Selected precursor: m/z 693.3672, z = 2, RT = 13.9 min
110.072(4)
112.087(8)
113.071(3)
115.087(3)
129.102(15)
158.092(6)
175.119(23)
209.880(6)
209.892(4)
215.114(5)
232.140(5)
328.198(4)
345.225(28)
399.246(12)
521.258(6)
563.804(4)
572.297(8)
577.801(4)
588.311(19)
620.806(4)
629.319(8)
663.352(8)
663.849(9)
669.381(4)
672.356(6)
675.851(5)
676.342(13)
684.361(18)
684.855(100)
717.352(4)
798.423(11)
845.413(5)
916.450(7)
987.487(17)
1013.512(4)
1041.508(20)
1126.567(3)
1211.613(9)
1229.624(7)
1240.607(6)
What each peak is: y1 at 175.119, y2 at 232.140, y3 at 345.225, y6 at 588.311, y7 at 717.352, y8 at 845.413, y9 at 916.450, y10 at 987.487, y11++ at 572.297, y12++ at 629.319, b3 at 399.246, b6 at 669.381, b7 at 798.423, b10 at 1041.508, b10++ at 521.258, b11++ at 577.801, b12 at 1211.613, y1-NH3 at 158.092, y2-NH3 at 215.114, y3-NH3 at 328.198, y11-NH3 at 1126.567, y12-NH3 at 1240.607, y12-NH3++ at 620.806, a10 at 1013.512, parent-H2O++ at 684.361, parent-NH3++ at 684.855, Imm-R-NH3 at 112.087
Candidates:
1) KNRAAQEGGELGR, probability 0.99
PTMs: none
Chemical formula: C55H96N22O20
Bond coverage: 10 of 12
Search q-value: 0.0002
Observed mass: 1384.720 Da
Residues whose order the peaks leave open: G8-E10

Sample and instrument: The sample was taken from Macrostomum lignano. Sample conditions: strain: DV1; material: tail tissue; extract: deglycosylated. The enzyme used for digestion was Lys-N. Measured on Q Exactive (HCD).